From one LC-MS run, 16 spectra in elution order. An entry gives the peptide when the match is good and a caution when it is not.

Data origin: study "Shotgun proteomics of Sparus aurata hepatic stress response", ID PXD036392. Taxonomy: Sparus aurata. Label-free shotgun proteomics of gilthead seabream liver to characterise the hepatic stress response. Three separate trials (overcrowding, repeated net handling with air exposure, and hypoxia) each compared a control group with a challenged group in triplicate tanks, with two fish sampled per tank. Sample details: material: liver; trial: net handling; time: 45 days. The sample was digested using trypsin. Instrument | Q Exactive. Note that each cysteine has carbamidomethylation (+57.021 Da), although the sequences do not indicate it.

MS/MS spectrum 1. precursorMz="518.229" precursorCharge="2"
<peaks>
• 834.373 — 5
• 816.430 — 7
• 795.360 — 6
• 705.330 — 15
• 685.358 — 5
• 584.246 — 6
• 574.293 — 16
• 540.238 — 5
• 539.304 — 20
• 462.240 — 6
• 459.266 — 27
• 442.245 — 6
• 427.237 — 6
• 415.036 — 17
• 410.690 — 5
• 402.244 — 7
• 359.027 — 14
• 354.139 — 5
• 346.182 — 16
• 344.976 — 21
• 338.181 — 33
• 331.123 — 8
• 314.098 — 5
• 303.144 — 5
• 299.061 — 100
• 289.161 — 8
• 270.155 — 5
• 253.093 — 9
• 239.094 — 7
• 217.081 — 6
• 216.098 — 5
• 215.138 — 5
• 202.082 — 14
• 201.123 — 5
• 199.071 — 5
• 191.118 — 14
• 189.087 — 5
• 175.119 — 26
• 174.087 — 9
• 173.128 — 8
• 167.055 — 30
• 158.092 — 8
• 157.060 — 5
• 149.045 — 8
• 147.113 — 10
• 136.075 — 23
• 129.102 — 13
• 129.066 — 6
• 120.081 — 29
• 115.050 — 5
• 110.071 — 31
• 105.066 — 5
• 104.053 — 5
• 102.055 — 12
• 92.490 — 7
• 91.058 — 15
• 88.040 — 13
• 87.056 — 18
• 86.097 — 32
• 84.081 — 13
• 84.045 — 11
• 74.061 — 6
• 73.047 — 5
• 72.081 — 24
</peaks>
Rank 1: NSEMDIGNR, confident
Matched peaks:
immonium L/I 86.097
y4 459.266
y1 175.119
a1 87.056
y5 574.293
y3 346.182
y6 705.330
b2 202.082
immonium D 88.040
immonium E 102.055
immonium E-18 84.045
a2 174.087
y2 289.161
b3 331.123
y1-17 158.092
y4-17 442.245
y7 834.373
immonium M 104.053
b3-17 314.098

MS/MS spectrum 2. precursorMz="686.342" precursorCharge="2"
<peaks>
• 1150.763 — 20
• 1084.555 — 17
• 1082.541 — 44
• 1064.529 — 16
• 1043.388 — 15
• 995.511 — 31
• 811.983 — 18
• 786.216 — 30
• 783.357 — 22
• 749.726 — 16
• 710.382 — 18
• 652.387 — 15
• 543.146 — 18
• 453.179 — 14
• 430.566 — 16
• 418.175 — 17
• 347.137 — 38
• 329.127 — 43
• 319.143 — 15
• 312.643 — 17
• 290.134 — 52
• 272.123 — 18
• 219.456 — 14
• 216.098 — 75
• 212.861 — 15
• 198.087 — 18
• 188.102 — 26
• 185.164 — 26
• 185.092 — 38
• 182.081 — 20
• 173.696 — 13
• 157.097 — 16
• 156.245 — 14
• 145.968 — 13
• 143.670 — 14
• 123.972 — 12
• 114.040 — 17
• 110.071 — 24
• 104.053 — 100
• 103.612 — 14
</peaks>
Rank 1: LVPREDVADSPSS, fairly confident
Matched peaks:
y3 290.134
b10 1082.541
b9 995.511
a2 185.164
y3-18 272.123
b6 710.382
b10-18 1064.529

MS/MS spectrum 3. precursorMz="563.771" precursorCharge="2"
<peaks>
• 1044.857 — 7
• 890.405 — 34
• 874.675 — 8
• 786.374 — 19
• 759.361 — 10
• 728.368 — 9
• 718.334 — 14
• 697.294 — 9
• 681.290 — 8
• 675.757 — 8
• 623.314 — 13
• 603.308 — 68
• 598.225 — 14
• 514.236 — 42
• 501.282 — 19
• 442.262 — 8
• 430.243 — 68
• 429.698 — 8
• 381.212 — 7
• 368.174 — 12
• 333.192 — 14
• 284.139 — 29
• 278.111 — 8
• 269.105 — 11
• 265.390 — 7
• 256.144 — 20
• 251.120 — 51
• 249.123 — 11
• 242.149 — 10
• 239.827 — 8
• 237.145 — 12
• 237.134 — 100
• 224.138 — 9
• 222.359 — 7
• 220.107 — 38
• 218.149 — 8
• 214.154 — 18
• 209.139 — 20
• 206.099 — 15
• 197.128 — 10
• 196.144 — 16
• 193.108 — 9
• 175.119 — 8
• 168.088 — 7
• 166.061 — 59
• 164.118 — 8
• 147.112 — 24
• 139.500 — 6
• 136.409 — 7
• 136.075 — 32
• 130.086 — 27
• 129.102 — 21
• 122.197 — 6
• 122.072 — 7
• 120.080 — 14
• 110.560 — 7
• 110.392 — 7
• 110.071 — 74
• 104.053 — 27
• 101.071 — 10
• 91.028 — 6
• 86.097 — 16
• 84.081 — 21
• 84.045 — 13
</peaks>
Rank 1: VHMEEAPWK, confident
Matched peaks:
b2 237.134
immonium H 110.071
y3 430.243
y8(2+) 514.236
y7 890.405
immonium M 104.053
y1-17 130.086
y1 147.112
immonium K-17 84.081
y1-18 129.102
a2 209.139
y4 501.282
y2 333.192
immonium E-18 84.045
b3 368.174
y6 759.361
b6 697.294

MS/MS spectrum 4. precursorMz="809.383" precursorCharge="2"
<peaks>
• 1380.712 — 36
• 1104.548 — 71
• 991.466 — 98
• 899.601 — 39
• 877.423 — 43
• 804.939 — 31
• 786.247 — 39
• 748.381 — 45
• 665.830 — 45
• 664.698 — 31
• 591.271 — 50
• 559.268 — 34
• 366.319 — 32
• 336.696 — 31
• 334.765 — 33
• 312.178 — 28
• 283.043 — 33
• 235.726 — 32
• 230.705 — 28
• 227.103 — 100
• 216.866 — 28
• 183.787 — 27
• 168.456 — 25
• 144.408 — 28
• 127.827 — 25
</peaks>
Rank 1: TGEPEINETGDISQK, fairly confident
Matched peaks:
y9 991.466
y10 1104.548
y7 748.381
y12(2+) 665.830
y8 877.423

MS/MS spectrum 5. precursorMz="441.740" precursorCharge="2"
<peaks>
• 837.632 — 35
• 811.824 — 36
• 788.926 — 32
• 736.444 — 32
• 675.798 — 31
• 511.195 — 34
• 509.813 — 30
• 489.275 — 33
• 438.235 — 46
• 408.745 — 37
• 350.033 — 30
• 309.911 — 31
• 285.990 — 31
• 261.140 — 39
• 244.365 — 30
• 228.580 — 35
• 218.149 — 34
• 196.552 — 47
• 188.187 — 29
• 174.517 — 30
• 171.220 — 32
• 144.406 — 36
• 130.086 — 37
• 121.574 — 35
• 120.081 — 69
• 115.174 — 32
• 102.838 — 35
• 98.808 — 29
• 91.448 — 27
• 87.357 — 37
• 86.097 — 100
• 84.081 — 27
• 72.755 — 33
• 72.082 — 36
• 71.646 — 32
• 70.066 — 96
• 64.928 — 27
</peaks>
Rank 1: TPFVGYAK, fairly confident
Matched peaks:
immonium P 70.066
immonium F 120.081
y4 438.235
y1-17 130.086
immonium V 72.082
y2 218.149
immonium K-17 84.081

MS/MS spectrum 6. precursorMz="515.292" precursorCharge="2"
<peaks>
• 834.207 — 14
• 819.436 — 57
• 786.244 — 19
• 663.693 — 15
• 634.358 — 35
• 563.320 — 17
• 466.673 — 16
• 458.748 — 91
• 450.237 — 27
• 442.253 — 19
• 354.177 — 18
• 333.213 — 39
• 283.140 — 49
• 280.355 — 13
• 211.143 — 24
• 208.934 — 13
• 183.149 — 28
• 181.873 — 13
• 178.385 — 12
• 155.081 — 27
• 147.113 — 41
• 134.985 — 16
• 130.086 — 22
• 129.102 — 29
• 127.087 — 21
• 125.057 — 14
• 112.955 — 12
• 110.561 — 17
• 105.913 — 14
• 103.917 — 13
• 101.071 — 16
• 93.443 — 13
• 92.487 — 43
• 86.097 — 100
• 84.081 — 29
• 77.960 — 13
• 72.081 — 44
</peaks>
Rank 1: LPGQAMVSVK, confident
Matched peaks:
immonium L/I 86.097
y9(2+) 458.748
y8 819.436
int(PGQ) 283.140
immonium V 72.081
y1 147.113
y3 333.213
y6 634.358
immonium K-17 84.081
y1-18 129.102
a2 183.149
int(PG) 155.081
b5-17 450.237
b2 211.143
y1-17 130.086
int(PG-28) 127.087
int(PGQA) 354.177
y5 563.320
immonium Q 101.071

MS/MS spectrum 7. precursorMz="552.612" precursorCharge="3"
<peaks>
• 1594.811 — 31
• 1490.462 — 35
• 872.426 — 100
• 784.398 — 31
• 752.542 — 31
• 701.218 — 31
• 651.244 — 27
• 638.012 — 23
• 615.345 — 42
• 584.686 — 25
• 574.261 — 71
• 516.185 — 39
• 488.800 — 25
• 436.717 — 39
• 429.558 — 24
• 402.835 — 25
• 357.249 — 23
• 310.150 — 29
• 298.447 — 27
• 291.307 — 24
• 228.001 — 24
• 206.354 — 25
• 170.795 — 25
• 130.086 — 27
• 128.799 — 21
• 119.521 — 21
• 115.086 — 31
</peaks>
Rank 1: TAHYTPLPCGSNPLK, fairly confident
Matched peaks:
y8 872.426
b5 574.261
y6 615.345
y8(2+) 436.717
int(PCGSN) 516.185
b7 784.398
b3 310.150
y1-17 130.086
y3 357.249

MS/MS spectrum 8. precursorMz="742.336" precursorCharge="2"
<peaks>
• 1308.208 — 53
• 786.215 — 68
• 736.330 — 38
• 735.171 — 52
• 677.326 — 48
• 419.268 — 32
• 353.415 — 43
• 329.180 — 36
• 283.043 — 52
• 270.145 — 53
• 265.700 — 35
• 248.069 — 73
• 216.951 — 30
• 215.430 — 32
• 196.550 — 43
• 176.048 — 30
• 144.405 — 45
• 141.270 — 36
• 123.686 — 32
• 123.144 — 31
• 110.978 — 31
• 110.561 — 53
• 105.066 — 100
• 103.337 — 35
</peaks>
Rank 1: SCLGQNFAQMEAK, tentative
Matched peaks:
b2 248.069
y6 677.326
y3-18 329.180

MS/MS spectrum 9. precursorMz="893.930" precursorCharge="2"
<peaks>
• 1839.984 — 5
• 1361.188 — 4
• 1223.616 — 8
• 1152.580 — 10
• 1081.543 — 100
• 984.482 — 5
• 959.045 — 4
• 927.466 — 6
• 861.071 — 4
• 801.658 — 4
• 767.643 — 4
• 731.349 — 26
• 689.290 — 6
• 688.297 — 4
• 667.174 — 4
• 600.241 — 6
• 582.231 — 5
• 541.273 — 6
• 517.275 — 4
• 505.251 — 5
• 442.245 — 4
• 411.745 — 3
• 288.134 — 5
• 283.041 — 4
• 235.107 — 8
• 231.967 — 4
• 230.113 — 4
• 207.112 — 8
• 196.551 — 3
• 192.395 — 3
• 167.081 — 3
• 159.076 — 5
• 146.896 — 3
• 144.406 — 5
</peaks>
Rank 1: SFANGSAAPGPVPEGCIR, fairly confident
Matched peaks:
y10 1081.543
y6 731.349
y11 1152.580
y12 1223.616
a2 207.112
b2 235.107
y8 927.466
y10(2+) 541.273
b8-17 689.290
y9 984.482
int(SA) 159.076
y4 505.251
b3-18 288.134
b8-18 688.297
int(SAA) 230.113

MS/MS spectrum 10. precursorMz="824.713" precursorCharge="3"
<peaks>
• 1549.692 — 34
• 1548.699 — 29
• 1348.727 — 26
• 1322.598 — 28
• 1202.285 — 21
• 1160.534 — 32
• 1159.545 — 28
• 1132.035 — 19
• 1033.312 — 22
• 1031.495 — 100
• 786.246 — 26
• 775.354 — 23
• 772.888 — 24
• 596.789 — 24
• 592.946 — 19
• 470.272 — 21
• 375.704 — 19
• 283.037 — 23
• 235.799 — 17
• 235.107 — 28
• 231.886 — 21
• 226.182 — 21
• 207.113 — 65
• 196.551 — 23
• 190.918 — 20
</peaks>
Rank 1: SFSTLEGTTPEYSCALEEHVSK, tentative
Matched peaks:
a2 207.113
y13 isotope 1549.692
y13 1548.699
y10 1159.545
y11 1322.598
b2 235.107
y4 470.272

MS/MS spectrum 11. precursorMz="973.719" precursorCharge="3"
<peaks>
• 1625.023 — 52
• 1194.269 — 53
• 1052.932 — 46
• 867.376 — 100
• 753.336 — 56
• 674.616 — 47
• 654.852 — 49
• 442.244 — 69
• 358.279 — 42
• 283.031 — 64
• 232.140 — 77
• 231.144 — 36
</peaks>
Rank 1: DTM(+15.99)VCGGGGAESGCNGDSGGPLNCFVDGR, tentative
Matched peaks:
y7 867.376
y2 232.140
y6 753.336

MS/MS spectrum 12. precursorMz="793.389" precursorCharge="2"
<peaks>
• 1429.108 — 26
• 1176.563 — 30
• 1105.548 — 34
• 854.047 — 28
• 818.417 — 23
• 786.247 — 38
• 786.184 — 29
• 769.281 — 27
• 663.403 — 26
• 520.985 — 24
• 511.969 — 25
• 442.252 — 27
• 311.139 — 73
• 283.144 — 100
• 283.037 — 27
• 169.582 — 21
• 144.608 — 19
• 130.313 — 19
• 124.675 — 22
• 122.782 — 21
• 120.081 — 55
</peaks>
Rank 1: FYVADTASEALEAAK, fairly confident
Matched peaks:
a2 283.144
b2 311.139
immonium F 120.081
y11 1105.548
y12 1176.563
y8 818.417

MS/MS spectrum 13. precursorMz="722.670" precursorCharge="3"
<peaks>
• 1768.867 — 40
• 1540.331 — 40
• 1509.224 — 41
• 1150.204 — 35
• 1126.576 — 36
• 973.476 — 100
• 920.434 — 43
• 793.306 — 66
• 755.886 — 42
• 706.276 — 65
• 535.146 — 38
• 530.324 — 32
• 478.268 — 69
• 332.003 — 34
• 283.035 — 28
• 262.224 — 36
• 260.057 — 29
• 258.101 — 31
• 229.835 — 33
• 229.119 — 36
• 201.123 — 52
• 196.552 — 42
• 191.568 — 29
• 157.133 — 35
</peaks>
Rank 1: AIAIASDLDDQFISPCGGCR, tentative
Matched peaks:
y7 793.306
y6 706.276
a2 157.133

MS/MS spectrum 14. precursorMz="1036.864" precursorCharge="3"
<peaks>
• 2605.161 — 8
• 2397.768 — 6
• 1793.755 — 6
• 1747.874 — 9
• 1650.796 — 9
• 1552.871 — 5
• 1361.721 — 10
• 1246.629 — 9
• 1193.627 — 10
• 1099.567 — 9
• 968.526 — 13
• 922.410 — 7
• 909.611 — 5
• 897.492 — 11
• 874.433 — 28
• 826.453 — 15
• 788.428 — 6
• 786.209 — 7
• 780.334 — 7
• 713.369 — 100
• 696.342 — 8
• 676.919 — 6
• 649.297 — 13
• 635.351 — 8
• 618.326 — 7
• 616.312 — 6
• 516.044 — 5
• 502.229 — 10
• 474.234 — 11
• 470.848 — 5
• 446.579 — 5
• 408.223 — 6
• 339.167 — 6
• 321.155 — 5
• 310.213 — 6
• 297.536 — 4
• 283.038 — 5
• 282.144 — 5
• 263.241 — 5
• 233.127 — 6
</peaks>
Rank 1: AVPNPVINPYQPAPPSGYFMAAIPQAQNR, tentative; else AVPNPVLNPYQPAPPSGYFMAAIPQAQNR, tentative
Leucine and isoleucine cannot be told apart here.
Matched peaks for the first candidate:
y6 713.369
y16(2+) 874.433
y7 826.453
int(PPSGYF) 649.297
y9 968.526
y8 897.492
b11 1193.627
b13 1361.721
int(PPSGY) 502.229
y11 1246.629
y15 1650.796
y16 1747.874
y10 1099.567
y6-17 696.342
int(PNPVIN) 635.351
int(PPSG) 339.167
b8-17 788.428
int(VPNP) 408.223
int(PVI) 310.213
y5 616.312
int(PPS) 282.144

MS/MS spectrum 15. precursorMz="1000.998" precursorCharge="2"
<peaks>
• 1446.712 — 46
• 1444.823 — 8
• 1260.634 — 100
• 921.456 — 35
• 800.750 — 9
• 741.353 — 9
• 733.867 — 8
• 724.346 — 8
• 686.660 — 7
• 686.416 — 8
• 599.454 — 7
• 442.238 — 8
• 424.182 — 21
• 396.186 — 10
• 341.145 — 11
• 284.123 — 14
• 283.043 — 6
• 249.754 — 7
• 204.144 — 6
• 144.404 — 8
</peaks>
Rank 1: TGPADIWPLEPVSGGWYR, tentative
Matched peaks:
y11 1260.634
y12 1446.712
y8 921.456
b5-18 424.182
int(PAD) 284.123
int(GPAD) 341.145
b7 741.353

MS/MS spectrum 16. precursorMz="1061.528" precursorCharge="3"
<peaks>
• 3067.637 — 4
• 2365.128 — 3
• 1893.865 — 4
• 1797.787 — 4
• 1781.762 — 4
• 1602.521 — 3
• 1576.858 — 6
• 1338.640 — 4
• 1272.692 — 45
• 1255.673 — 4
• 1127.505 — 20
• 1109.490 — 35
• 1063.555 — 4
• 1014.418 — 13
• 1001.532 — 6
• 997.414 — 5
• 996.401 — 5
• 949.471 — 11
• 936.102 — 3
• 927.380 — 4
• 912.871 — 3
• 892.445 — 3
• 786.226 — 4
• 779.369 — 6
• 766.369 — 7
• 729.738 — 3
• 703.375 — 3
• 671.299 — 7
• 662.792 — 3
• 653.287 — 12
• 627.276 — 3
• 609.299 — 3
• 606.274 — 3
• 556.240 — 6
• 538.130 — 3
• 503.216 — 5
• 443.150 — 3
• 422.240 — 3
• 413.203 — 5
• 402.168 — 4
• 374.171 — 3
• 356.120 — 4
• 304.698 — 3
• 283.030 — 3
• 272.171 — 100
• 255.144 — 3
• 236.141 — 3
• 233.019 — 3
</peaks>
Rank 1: (+42.01)-MDLTAESHSIPLSDGNSIPLIGLGTYADPR, fairly confident
Matched peaks:
y2 272.171
y12 1272.692
b10-18 1109.490
b10 1127.505
b9 1014.418
y9 949.471
y7 779.369
b5-18 556.240
int(PLSD) 413.203
b4 503.216
b9-18 996.401
b18-17 1893.865
y12-17 1255.673
b3 402.168
b17 1797.787
b8 927.380
y2-17 255.144
y8 892.445
a3 374.171